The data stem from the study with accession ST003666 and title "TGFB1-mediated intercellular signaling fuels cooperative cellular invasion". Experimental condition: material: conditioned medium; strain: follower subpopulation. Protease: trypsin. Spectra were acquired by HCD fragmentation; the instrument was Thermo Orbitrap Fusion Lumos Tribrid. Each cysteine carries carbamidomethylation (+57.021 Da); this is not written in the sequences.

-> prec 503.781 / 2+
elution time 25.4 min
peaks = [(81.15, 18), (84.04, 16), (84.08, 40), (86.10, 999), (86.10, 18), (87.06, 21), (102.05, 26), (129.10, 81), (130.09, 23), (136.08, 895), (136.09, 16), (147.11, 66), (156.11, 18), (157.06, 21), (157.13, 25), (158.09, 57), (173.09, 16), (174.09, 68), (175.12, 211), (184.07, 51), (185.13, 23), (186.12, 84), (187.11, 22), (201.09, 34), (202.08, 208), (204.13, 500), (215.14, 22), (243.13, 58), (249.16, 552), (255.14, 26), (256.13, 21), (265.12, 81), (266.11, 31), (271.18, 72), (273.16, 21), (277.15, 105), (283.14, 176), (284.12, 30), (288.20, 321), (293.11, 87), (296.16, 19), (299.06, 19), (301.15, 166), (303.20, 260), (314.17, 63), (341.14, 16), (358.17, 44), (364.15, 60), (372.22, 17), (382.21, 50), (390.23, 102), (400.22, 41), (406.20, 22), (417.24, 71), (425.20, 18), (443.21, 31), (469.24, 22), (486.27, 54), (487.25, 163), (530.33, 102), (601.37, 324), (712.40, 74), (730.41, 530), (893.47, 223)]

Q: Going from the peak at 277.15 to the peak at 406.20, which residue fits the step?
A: A residue mass of 129.04, that of glutamate (E), matches the observed gap of 129.05.

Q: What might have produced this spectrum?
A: {"IYEALELR": "near certain, 99%"}

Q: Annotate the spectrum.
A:
imm E-H2O	84.04
imm L/I	86.10
imm E	102.05
imm Y	136.08
internal AL-CO	157.13
y1-NH3	158.09
internal EA-CO	173.09
y1	175.12
internal AL	185.13
internal EA	201.09
internal LE-CO	215.14
internal LE	243.13
a2	249.16
internal YE-CO	265.12
y2-NH3	271.18
b2	277.15
y2	288.20
internal YE	293.11
internal EAL-H2O	296.16
internal EAL	314.17
internal YEA	364.15
y3-NH3	400.22
b3	406.20
y3	417.24
internal EALE	443.21
y4	530.33
y5	601.37
y6-H2O	712.40
y6	730.41
y7	893.47

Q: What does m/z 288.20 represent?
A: The peak at m/z 288.20 is y2: the last 2 residues (LR), charge 1+.